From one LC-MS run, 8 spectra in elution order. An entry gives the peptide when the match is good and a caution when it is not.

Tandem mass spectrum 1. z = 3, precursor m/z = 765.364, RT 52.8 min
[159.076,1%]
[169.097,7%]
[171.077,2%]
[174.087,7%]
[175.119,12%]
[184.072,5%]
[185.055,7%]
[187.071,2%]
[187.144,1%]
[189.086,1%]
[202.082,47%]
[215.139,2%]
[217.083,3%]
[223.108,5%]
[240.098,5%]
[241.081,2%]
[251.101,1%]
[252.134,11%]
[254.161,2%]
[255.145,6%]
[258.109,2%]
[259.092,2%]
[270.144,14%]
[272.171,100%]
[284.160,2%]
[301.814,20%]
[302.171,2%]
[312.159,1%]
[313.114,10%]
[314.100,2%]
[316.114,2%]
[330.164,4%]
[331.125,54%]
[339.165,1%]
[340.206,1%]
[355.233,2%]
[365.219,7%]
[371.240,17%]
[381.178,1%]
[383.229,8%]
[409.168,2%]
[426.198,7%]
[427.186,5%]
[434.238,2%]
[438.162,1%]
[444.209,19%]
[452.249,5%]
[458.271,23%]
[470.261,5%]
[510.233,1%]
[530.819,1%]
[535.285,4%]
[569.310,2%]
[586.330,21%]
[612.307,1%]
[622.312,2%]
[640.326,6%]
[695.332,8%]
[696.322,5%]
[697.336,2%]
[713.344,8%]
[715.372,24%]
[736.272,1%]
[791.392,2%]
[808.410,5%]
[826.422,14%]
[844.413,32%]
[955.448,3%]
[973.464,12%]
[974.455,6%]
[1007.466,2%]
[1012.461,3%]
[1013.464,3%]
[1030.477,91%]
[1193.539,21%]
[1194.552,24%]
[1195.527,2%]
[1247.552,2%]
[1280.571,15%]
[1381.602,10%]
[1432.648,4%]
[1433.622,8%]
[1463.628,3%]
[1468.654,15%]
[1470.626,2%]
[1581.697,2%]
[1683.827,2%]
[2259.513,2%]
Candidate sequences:
- NSELPATLSTSYGEEEQSVPR (0.99)
Cleavages seen: 16 of 20 | Protein's organism: Sordaria macrospora | Order taken from the database: N1-S2, P5-T7, S9-T10
Peaks accounted for: internal GE-CO at 159.08 | internal PA at 169.10 | internal ST-H2O at 171.08 | a2 at 174.09 | y1 at 175.12 | b2-H2O at 184.07 | b2-NH3 at 185.06 | internal GE at 187.07 | internal TL-CO at 187.14 | internal ST at 189.09 | b2 at 202.08 | internal TL at 215.14 | internal SE at 217.08 | internal SY-CO at 223.11 | internal EQ-H2O at 240.10 | internal EE-H2O at 241.08 | internal SY at 251.10 | internal PAT-H2O at 252.13 | y2-H2O at 254.16 | y2-NH3 at 255.15 | internal EQ at 258.11 | internal EE at 259.09 | internal PAT at 270.14 | y2 at 272.17 | internal SVP at 284.16 | internal TLS at 302.17 | b3-H2O at 313.11 | b3-NH3 at 314.10 | internal GEE at 316.11 | internal SEL at 330.16 | b3 at 331.13 | y3 at 371.24 | internal LPAT at 383.23 | internal TSYG at 409.17 | b4-H2O at 426.20 | b4-NH3 at 427.19 | b4 at 444.21 | y4 at 458.27 | internal PATLS at 470.26 | y5 at 586.33 | b7-H2O at 695.33 | b7-NH3 at 696.32 | b7 at 713.34 | y6 at 715.37 | b8 at 826.42 | y7 at 844.41 | y8-H2O at 955.45 | y8 at 973.46 | y9-H2O at 1012.46 | y9-H2O iso1 at 1013.46 | y9 at 1030.48 | y10 at 1193.54 | y10 iso1 at 1194.55 | y11 at 1280.57 | b14-H2O at 1432.65 | y13 at 1468.65

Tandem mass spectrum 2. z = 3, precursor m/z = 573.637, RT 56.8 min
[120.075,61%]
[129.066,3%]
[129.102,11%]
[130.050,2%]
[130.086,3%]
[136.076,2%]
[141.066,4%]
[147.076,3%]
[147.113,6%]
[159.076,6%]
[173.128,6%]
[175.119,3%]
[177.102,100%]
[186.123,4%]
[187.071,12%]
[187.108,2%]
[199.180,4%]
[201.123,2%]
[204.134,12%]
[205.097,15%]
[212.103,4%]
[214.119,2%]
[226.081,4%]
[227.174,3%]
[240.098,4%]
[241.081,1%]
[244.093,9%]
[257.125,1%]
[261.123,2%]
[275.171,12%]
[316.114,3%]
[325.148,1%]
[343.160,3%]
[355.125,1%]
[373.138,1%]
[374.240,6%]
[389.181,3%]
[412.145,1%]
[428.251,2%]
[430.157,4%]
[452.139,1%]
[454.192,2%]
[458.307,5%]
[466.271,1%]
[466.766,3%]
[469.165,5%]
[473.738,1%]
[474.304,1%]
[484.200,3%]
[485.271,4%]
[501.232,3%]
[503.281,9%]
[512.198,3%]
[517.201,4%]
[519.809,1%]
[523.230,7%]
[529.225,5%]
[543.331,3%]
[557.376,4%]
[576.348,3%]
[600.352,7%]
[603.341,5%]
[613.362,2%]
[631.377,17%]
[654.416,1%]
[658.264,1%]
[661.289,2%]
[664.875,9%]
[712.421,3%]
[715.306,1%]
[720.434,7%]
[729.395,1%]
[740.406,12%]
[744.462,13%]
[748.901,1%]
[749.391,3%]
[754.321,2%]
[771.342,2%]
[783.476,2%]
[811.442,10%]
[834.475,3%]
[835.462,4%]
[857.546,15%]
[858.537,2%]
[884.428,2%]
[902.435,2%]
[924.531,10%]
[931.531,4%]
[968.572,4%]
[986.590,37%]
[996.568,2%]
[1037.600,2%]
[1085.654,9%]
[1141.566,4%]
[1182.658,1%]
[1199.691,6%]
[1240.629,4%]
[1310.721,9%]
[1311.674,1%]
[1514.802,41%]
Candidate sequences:
- GFGEENVELIKEVAGK (0.99)
Cleavages seen: 14 of 15 | Protein's organism: Sordaria macrospora | Order taken from the database: G1-F2
Peaks accounted for: internal AG at 129.07 | y1-H2O at 129.10 | y1-NH3 at 130.09 | y1 at 147.11 | internal GE-CO at 159.08 | a2 at 177.10 | y2-H2O at 186.12 | internal GE at 187.07 | y2-NH3 at 187.11 | internal LI-CO at 199.18 | y2 at 204.13 | b2 at 205.10 | internal NV at 214.12 | internal EN-H2O at 226.08 | internal LI at 227.17 | internal EN at 244.09 | y3 at 275.17 | internal GEE at 316.11 | internal ENV-H2O at 325.15 | internal ENV at 343.16 | internal EEN-H2O at 355.13 | internal EEN at 373.14 | y4 at 374.24 | internal KEVA at 428.25 | internal GEEN at 430.16 | y5-H2O at 485.27 | y5 at 503.28 | y10²⁺ at 543.33 | y11²⁺ at 600.35 | y6-H2O at 613.36 | y6 at 631.38 | y12²⁺ at 664.88 | b7-H2O at 715.31 | y13²⁺ at 729.40 | y7 at 744.46 | y14-H2O²⁺ at 748.90 | y8 at 857.55 | y9-H2O at 968.57 | y9 at 986.59 | y10 at 1085.65 | y11 at 1199.69 | y12-H2O at 1310.72 | y14 at 1514.80

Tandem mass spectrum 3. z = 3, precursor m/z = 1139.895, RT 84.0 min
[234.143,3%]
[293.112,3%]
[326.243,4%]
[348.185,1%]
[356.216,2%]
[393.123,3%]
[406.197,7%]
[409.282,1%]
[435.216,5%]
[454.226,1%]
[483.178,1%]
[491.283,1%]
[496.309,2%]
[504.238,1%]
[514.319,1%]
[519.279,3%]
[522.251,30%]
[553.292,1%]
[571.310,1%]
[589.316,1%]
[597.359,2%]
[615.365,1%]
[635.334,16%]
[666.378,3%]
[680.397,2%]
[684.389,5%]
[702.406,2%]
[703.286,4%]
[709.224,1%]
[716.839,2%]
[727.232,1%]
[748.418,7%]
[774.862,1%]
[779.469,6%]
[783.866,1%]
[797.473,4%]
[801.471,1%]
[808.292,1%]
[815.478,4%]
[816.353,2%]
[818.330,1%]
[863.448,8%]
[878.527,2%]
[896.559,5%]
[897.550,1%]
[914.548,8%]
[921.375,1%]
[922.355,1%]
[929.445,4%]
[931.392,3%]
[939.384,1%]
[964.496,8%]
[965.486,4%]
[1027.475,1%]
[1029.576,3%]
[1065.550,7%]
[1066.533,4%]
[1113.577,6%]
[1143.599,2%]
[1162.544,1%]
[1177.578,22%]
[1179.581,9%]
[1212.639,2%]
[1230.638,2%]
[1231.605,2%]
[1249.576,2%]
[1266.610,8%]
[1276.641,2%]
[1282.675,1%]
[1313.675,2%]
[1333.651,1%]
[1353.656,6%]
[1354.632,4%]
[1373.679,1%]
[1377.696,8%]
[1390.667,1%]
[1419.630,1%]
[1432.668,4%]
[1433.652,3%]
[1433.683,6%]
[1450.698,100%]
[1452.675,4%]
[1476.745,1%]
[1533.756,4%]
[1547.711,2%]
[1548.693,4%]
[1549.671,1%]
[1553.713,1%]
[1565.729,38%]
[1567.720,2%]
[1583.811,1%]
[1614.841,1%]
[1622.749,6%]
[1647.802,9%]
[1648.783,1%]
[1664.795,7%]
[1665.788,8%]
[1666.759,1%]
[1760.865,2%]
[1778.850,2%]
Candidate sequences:
- LLVSTTSLVDNSC(cam)YSIVDPSSNTTDIISSNSK (0.99)
Cleavages seen: 24 of 31 | Protein's organism: Sordaria macrospora | Order taken from the database: L1-V3, S4-T5, N11-S12, Y14-I16, S31-K32
Peaks accounted for: y2 at 234.14 | b3 at 326.24 | y3 at 348.19 | y4 at 435.22 | b5-H2O at 496.31 | y5-H2O at 504.24 | b5 at 514.32 | y5 at 522.25 | b6-H2O at 597.36 | b6 at 615.37 | y6 at 635.33 | b7-H2O at 684.39 | b7 at 702.41 | y14-H2O²⁺ at 716.84 | y7 at 748.42 | y15-NH3²⁺ at 774.86 | b8-H2O at 797.47 | b8 at 815.48 | y8 at 863.45 | b9-H2O at 896.56 | b9 at 914.55 | y9 at 964.50 | b10 at 1029.58 | y10 at 1065.55 | y11-NH3 at 1162.54 | y11 at 1179.58 | b12-H2O at 1212.64 | b12 at 1230.64 | y12-NH3 at 1249.58 | y12 at 1266.61 | y13 at 1353.66 | b13-NH3 at 1373.68 | b13 at 1390.67 | y14-H2O at 1432.67 | y14-NH3 at 1433.68 | y14 at 1450.70 | y27²⁺ at 1452.68 | y15-H2O at 1547.71 | y15-NH3 at 1548.69 | y15 at 1565.73 | b15-H2O at 1622.75 | y16-NH3 at 1647.80 | y16 at 1664.80 | y16 iso1 at 1665.79 | y17-NH3 at 1760.87

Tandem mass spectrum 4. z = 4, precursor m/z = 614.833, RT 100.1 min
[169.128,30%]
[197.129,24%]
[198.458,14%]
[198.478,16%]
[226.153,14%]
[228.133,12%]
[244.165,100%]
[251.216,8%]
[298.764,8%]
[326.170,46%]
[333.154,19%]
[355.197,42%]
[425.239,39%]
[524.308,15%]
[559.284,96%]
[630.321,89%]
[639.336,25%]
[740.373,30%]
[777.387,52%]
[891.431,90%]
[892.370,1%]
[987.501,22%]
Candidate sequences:
- GVPVEVVDTIKDTVINFAWEPK (0.60)
- other (0.40)
Peaks accounted for: internal VP at 197.13 | a3 at 226.15 | internal IN at 228.13 | y2 at 244.17 | internal PVE at 326.17 | internal NFA at 333.15 | y3-H2O at 355.20 | internal VPVE at 425.24 | internal PVEVV at 524.31 | y4 at 559.28 | y5 at 630.32 | internal PVEVVD at 639.34 | y6 at 777.39 | y7 at 891.43

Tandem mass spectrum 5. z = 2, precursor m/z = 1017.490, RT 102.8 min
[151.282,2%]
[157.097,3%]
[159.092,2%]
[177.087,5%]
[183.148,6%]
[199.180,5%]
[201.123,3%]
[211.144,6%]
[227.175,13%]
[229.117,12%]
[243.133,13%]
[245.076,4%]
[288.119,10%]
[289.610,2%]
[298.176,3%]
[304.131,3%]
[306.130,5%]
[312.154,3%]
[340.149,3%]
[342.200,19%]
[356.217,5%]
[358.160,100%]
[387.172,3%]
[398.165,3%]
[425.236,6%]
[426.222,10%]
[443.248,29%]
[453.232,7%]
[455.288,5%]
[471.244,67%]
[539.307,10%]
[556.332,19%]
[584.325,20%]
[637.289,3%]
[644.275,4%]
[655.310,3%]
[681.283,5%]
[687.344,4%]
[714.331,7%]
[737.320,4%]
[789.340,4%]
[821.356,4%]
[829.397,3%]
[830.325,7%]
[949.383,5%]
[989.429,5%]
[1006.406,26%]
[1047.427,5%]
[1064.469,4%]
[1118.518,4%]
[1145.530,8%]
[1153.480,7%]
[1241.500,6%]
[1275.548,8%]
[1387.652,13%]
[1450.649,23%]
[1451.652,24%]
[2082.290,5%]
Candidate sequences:
- LEDLLPLSFGPDQM(ox)GVESA (0.99)
Cleavages seen: 10 of 18 | Protein's organism: Sordaria macrospora | Order taken from the database: L1-E2, P6-S8, P11-D12, Q13-V16, S18-A19
Peaks accounted for: internal GV at 157.10 | y2 at 177.09 | internal LP-CO at 183.15 | internal LL-CO at 199.18 | internal LS at 201.12 | internal LP at 211.14 | internal LL at 227.18 | internal DL at 229.12 | b2 at 243.13 | internal ED at 245.08 | y3-H2O at 288.12 | internal PLS at 298.18 | internal M(ox)GV at 304.13 | y3 at 306.13 | b3-H2O at 340.15 | internal DLL at 342.20 | b3 at 358.16 | internal GPDQ at 398.17 | a4 at 443.25 | b4-H2O at 453.23 | b4 at 471.24 | a5 at 556.33 | b5 at 584.33 | y7 at 737.32 | y9 at 949.38 | y10 at 1006.41 | y11 at 1153.48 | y14 at 1450.65 | y14 iso1 at 1451.65

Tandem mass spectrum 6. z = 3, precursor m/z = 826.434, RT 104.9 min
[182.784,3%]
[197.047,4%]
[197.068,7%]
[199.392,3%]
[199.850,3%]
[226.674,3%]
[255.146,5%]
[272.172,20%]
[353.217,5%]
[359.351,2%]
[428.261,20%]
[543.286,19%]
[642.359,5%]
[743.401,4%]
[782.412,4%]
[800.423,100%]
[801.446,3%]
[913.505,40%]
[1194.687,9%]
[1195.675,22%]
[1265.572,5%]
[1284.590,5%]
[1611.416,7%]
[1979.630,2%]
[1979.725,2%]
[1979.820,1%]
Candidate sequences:
- GLSLMGGAFGSGFTPAILGTVDGVPR (0.90)
Cleavages seen: 8 of 25 | Protein's organism: Sordaria macrospora | Order taken from the database: G1-T14, P15-I17, G23-V24, P25-R26
Peaks accounted for: y2-NH3 at 255.15 | y2 at 272.17 | b4-H2O at 353.22 | y4 at 428.26 | y5 at 543.29 | y6 at 642.36 | y7 at 743.40 | y8-H2O at 782.41 | y8 at 800.42 | y9 at 913.51 | y12 at 1194.69

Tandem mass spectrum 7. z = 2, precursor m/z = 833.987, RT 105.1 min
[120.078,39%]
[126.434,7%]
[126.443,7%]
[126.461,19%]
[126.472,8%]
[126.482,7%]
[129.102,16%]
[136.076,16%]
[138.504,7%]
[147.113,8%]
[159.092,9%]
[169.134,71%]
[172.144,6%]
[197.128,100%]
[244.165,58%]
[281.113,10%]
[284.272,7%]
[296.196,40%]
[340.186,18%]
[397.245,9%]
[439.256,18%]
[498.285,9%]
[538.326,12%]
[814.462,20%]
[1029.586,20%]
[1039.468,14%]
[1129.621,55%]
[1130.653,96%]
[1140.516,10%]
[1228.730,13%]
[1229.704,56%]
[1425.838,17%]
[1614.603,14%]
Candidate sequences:
- (ac)-SIPVVTTIELQSLPK (0.90)
Cleavages seen: 6 of 14 | Protein's organism: Sordaria macrospora | Order taken from the database: S1-P3, T6-I8, E9-L13
Peaks accounted for: y1-H2O at 129.10 | y1 at 147.11 | y2 at 244.17 | b3 at 340.19 | b4 at 439.26 | b5 at 538.33 | y7 at 814.46 | y11 at 1228.73

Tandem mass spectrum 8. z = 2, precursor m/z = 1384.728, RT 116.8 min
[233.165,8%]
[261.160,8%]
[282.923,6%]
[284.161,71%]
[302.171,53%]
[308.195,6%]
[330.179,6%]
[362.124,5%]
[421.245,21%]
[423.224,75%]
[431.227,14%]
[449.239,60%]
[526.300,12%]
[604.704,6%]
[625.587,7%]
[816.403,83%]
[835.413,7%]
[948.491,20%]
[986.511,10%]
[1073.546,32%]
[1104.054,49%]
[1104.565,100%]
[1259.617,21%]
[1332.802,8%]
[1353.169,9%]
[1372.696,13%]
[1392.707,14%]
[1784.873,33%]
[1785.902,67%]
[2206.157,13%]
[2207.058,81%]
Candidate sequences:
- STLFIPPIDPESVIWSGLPVSADEAK (0.90)
Cleavages seen: 9 of 25 | Protein's organism: Sordaria macrospora | Order taken from the database: S1-L3, P6-D9, P10-V13, G17-L18, P19-K26
Peaks accounted for: internal LF-CO at 233.17 | internal LF at 261.16 | b3-H2O at 284.16 | b3 at 302.17 | internal IPP at 308.20 | a4 at 421.25 | internal PPID at 423.22 | b4-H2O at 431.23 | b4 at 449.24 | y8 at 816.40 | y16-H2O²⁺ at 835.41 | y10 at 986.51 | y11 at 1073.55 | y21²⁺ at 1104.05 | y21²⁺ iso1 at 1104.57 | y12 at 1259.62 | y13 at 1372.70 | y17 at 1784.87

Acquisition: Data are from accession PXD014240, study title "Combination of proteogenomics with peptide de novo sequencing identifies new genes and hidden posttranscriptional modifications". The sample comes from Sordaria macrospora. The enzyme used for digestion was trypsin.